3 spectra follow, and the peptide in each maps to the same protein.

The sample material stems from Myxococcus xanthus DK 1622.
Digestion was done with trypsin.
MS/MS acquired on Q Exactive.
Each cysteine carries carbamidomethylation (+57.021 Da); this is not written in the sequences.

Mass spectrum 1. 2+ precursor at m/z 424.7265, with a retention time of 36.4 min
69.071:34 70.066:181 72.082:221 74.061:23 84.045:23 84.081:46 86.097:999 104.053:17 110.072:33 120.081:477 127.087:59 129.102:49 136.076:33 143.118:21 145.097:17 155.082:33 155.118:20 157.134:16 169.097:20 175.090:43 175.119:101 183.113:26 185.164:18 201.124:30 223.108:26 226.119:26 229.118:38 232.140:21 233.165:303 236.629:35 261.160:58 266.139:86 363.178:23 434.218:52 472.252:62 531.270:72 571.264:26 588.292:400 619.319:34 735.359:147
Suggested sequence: IFGPAMGR (confidence 99%)
Fragment matches: 86.097 imm(L/I) | 120.081 imm(F) | 588.292 y6+ | 233.165 a2+ | 70.066 imm(P) | 735.359 y7+ | 175.119 y1+ | 266.139 y5++ | 531.270 y5+ | 127.087 int(GP-CO) | 261.160 b2+ | 434.218 y4+ | 155.082 int(GP) | 571.264 y6-NH3+ | 226.119 int(GPA) | 363.178 y3+ | 232.140 y2+ | 169.097 int(PA) | 104.053 imm(M)

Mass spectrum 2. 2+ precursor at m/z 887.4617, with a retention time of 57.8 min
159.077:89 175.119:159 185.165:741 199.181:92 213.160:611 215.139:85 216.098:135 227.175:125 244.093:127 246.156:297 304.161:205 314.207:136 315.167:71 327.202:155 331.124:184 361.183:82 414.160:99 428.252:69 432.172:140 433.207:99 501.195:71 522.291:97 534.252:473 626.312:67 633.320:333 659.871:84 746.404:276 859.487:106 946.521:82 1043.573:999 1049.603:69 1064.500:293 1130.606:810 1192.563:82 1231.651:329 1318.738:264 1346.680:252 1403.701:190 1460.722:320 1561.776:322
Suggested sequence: VLTGGN[Deamidated]TSPSLLVTEER (confidence 99%)
Fragment matches: 1043.573 y9+ | 1130.606 y10+ | 185.165 a2+ | 213.160 b2+ | 534.252 y4+ | 633.320 y5+ | 1231.651 y11+ | 1561.776 y15+ | 1460.722 y14+ | 746.404 y6+ | 1346.680 y12+ | 304.161 y2+ | 1403.701 y13+ | 331.124 int(TGGN[Deamidated]) | 175.119 y1+ | 314.207 b3+ | 216.098 int(TGG) | 227.175 int(LL) | 859.487 y7+ | 433.207 y3+ | 522.291 y9++ | 199.181 int(LL-CO) | 159.077 int(TG) | 215.139 int(LT) | 946.521 y8+ | 428.252 b5+ | 626.312 b7-H2O+

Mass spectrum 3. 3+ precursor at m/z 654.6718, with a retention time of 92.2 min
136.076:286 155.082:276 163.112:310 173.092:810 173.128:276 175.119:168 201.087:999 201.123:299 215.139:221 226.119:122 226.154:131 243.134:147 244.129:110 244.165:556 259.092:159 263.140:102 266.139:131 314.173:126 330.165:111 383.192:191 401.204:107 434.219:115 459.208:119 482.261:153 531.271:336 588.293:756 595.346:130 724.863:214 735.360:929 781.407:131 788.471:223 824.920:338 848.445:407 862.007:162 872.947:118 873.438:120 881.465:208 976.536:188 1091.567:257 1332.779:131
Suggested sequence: AELSIEEVDKIFGPAMGR (confidence 99%)
Fragment matches: 201.087 b2+ | 735.360 y7+ | 173.092 a2+ | 588.293 y6+ | 848.445 y8+ | 824.920 y15++ | 531.271 y5+ | 201.123 int(LS) | 155.082 int(GP) | 173.128 int(LS-CO) | 1091.567 y10+ | 215.139 int(EL-CO) | 724.863 y13++ | 881.465 y16++ | 383.192 b4-H2O+ | 976.536 y9+ | 175.119 y1+ | 259.092 int(EE) | 243.134 int(EL) | 266.139 y5++ | 781.407 y14++ | 314.173 b3+ | 226.119 int(GPA) | 459.208 int(SIEE) | 872.947 y16-NH3++ | 434.219 y4+ | 330.165 int(ELS) | 244.129 int(DK) | 401.204 b4+

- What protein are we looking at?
  3-hydroxyacyl-CoA dehydrogenase (MXAN_5136, Q1D233).

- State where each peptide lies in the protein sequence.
  AELSIEEVDKIFGPAMGR (223-240), IFGPAMGR (233-240), VLTGGNTSPSLLVTEER (742-758).

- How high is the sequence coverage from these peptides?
  35/792 residues (4%).